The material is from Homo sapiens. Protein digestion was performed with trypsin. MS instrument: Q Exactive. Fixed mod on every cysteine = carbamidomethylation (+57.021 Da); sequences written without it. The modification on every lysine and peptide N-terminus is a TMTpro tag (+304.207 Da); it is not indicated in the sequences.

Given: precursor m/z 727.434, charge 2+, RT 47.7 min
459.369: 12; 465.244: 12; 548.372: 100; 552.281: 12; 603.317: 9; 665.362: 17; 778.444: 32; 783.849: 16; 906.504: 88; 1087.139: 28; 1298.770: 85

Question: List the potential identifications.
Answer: {"CSLLQPK": "highly likely"}

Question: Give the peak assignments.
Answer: b1 (465.244) | y2 (548.372) | b2 (552.281) | b3 (665.362) | b4 (778.444) | b5 (906.504)

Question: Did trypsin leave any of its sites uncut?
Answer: Zero missed sites.

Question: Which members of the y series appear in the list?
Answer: y2.